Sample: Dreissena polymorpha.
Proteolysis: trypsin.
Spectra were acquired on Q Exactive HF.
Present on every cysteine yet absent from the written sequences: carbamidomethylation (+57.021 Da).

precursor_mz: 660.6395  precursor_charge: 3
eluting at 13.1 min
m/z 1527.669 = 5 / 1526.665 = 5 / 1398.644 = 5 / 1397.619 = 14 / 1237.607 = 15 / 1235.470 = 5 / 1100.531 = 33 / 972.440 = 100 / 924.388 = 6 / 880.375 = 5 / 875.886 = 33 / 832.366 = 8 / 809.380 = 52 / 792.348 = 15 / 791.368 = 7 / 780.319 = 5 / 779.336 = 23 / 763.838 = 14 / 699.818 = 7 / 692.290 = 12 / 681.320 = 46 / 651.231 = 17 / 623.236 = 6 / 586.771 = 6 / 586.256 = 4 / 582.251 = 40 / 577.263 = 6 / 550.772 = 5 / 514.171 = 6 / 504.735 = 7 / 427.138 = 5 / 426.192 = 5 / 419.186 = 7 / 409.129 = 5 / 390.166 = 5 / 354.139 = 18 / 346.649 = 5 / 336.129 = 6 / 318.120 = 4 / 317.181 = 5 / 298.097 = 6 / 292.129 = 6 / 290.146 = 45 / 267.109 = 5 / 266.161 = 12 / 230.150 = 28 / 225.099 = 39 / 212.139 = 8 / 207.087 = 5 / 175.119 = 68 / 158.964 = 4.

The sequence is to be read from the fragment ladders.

The neutral mass is 1978.897 Da for the 3+ precursor at m/z 660.6395.

y ions, from the C-terminus, starting at water plus a proton (19.018):
y1 175.119: +156.101 = R
y2 290.146: +115.027 = D
y3 419.186: +129.040 = E
y4 582.251: +163.065 = Y
y5 681.320: +99.069 = V
y6 809.380: +128.060 = Q
y7 972.440: +163.060 = Y
y8 1100.531: +128.091 = K
y9 1237.607: +137.076 = H
y10 1397.619: +160.012 = C(+57.02)
y11 1526.665: +129.046 = E
MH+ - last y ion: 453.24 = a gap, left open

The b ladder begins at 1.007 (a proton) and is read from the N-terminus:
b2 230.150: +229.143 = possibly K + T
b3 317.181: +87.031 = S
b? 880.375: +563.194 = a gap, left open
b? 1398.644: +518.269 = a gap, left open

Given the precursor mass, the b ion at 317.181 and the y ion at 1526.665 break bonds that are 137.07 apart: H

Combined: <229.143>SHECHKYQVYEDR. These steps give only the mass of each gap.

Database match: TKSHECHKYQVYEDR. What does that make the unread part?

Gap 229.143 -> TK (229.143)
The peptide's calculated mass is 1978.896 Da.

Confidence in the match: 99%
Peak identities: y7+ 972.440 | y1+ 175.119 | y6+ 809.380 | y5+ 681.320 | y2+ 290.146 | y4+ 582.251 | internal SH 225.099 | y8+ 1100.531 | y13++ 875.886 | b2+ 230.150 | internal SHE 354.139 | y6-NH3+ 792.348 | y9+ 1237.607 | y10+ 1397.619 | y11++ 763.838 | internal HK 266.161 | y12++ 832.366 | b2-H2O+ 212.139 | y3+ 419.186 | b8++ 504.735 | y6-H2O+ 791.368 | internal YQ 292.129 | internal CH 298.097 | internal SHE-H2O 336.129 | internal SHEC 514.171 | b9-H2O++ 577.263 | internal HEC 427.138 | y8++ 550.772 | b3+ 317.181 | y11+ M+1 1527.669 | internal CHK 426.192 | y11+ 1526.665 | internal SH-H2O 207.087 | b7+ 880.375 | b11+ 1398.644 | internal HEC-H2O 409.129 | internal HE 267.109